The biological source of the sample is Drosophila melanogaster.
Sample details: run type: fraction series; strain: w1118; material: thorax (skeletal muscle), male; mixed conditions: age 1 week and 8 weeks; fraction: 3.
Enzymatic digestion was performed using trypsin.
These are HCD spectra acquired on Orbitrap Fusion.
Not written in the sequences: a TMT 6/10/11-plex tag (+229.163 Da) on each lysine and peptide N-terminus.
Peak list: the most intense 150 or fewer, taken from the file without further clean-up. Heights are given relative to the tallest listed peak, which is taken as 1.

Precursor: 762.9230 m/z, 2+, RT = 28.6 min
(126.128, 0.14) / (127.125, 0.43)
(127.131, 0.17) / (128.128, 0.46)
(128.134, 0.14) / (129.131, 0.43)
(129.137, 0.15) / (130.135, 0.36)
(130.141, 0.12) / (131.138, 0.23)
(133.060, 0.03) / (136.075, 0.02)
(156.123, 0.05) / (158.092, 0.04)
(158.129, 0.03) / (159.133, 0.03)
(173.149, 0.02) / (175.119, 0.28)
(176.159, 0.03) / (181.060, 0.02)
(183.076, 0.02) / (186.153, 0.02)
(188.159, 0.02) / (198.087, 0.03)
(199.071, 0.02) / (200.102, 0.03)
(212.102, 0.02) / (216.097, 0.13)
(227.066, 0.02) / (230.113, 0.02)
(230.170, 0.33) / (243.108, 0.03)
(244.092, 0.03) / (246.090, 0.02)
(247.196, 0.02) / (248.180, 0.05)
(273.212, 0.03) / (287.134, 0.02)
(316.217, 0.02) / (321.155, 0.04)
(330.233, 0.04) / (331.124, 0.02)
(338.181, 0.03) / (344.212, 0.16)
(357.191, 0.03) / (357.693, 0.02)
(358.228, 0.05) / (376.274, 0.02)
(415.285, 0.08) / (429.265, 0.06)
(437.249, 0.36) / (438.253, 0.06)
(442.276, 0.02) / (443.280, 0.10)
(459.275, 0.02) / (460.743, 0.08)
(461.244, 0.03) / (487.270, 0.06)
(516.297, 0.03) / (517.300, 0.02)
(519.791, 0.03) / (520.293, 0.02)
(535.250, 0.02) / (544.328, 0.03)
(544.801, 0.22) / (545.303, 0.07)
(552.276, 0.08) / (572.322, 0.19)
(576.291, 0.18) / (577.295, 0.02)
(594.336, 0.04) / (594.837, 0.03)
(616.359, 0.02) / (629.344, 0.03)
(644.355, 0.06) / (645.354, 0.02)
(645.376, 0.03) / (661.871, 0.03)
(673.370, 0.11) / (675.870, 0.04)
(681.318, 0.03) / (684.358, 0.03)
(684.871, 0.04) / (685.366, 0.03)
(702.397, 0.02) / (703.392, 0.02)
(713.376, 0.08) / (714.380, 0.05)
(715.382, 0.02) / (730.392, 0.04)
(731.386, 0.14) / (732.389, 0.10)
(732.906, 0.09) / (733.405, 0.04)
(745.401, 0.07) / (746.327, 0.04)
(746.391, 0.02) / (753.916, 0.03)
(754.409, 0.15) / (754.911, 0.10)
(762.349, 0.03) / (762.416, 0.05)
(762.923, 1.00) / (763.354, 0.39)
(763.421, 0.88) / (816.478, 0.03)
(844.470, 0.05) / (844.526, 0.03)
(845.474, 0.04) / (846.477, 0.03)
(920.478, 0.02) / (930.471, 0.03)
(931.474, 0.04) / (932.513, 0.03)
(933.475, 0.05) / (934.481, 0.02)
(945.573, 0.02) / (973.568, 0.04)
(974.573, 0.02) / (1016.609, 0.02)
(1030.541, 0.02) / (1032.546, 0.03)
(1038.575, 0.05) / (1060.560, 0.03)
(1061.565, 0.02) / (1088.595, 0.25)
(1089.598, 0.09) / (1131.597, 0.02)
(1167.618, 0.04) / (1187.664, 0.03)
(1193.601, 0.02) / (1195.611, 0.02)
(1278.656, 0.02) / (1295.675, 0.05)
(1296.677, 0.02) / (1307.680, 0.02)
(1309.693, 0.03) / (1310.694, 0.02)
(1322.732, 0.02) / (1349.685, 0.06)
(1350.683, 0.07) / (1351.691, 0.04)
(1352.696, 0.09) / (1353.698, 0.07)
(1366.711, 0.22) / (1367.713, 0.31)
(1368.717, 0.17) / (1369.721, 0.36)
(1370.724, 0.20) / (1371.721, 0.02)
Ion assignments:
y(1)	175.119
y(2)	338.181
y(3)	437.249
y(4)	552.276
y(5)	681.318
y(6)	1038.575
y(6)++	519.791
y(7)	1167.618
b(1)	358.228
b(2)	487.270
b(3)	844.526
b(4)	973.568
b(5)	1088.595
b(5)++	544.801
b(6)	1187.664
b(6)++	594.336
b(7)++	675.870
y(1)-NH3	158.092
y(2)-NH3	321.155
y(4)-NH3	535.250
a(1)	330.233
a(2)	459.275
a(4)	945.573
precursor-H2O++	753.916
precursor-NH3++	754.409
precursor++	762.923
immonium Y	136.075
cleaved tag	230.170
reporter	126.128
reporter	127.125
reporter	127.131
reporter	128.128
reporter	128.134
reporter	129.131
reporter	129.137
reporter	130.135
reporter	130.141
reporter	131.138
y(3) M+1	438.253
y(6)++ M+1	520.293
b(5)++ M+1	545.303
b(6)++ M+1	594.837
precursor-NH3++ M+1	754.911
precursor++ M+1	763.421
b(4) M+1	974.573
b(5) M+1	1089.598
Rank 1: QEKEDVYR
Conf.: 99%
Lower-ranked matches: none in contention
Molecular formula: C61[13C]8H111N15[15N]2O21
Theoretical neutral mass: 1523.8350 Da
Precursor error: -2.3 ppm
Bond coverage: 7 of 7
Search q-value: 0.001